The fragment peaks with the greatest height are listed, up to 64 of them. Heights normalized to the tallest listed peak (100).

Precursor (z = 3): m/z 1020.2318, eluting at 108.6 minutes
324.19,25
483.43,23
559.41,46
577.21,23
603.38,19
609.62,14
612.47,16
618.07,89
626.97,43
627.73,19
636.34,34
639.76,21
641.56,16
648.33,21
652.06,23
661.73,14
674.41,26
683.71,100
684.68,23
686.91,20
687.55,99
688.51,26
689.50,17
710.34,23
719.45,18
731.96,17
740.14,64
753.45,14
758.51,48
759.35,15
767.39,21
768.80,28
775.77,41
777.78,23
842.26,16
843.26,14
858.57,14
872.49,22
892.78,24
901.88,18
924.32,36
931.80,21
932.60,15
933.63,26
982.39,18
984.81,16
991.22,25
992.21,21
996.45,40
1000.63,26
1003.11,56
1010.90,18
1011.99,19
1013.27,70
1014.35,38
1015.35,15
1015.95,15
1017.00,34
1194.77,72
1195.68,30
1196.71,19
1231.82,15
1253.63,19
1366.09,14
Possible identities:
- MATGHAPDLASTVLLATTLPILIAPAMNVR (prob. 90%)
Molecular formula: C136H232N36O39S2; Mass error: +0.6 ppm; Explained intensity: 35%; Species: Methylorubrum extorquens; Observed mass: 3057.674 Da; Residues whose order the peaks leave open: M1-A10, S11-V13, T17-L19, P20-I21, P25-R30
Peaks accounted for: b14(2+) 683.71; y6 687.55; y11 1194.77; b15(2+) 740.14; y7 758.51; b13(2+) 626.97; b16(2+) 775.77; b19-H2O(2+) 924.32; y11+i 1195.68; y6+i 688.51; b10(2+) 483.43; b7-H2O 648.33; y9 984.81; y7+i 759.35; a8 753.45

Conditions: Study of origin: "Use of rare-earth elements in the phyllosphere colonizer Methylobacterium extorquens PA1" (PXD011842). Origin (species): Methylorubrum extorquens PA1. Experimental condition: strain: PA1; material: bacterial cells. Digestion was done with trypsin. Fragmentation was carried out by HCD, with Orbitrap Fusion as the instrument. Expect fragment mass errors of up to 0.5 m/z.